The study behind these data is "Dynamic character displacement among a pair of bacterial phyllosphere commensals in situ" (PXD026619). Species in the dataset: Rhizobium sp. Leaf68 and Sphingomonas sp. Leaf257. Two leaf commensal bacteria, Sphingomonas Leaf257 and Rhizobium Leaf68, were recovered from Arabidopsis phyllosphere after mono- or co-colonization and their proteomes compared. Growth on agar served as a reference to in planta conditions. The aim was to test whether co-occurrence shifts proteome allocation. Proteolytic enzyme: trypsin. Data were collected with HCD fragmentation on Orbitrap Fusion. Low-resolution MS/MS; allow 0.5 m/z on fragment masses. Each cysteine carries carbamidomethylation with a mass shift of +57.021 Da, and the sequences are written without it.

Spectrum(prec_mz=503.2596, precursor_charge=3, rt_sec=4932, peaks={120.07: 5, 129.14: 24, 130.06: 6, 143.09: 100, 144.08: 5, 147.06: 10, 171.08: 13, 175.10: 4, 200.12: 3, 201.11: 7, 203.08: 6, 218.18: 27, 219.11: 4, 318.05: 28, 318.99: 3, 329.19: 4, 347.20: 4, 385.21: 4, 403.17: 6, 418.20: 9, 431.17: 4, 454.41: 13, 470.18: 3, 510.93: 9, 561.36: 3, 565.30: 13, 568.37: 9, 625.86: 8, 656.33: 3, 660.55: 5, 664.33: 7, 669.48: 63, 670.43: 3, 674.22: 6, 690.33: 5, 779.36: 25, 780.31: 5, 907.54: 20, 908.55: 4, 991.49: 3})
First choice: GISDDIKDVFAEAK
Certainty: high, 99%
Runners-up: nothing close
PTMs: none | Monoisotopic mass: 1506.7566 Da | Error: +0.3 ppm | Backbone bonds with an ion: 12 of 13 | Order not shown by the fragments: G1-I2
Peak assignments: 120.07 [imm. F], 129.14 [y1-H2O], 143.09 [a2], 147.06 [y1], 171.08 [b2], 200.12 [y2-H2O], 201.11 [y2-NH3], 218.18 [y2], 329.19 [y3-H2O], 347.20 [y3], 418.20 [y4], 454.41 [y8++], 470.18 [b5-H2O], 510.93 [y9++], 565.30 [y5], 568.37 [y10++], 625.86 [y11++], 664.33 [y6], 669.48 [y12++], 779.36 [y7], 780.31 [y7 13C], 907.54 [y8], 908.55 [y8 13C]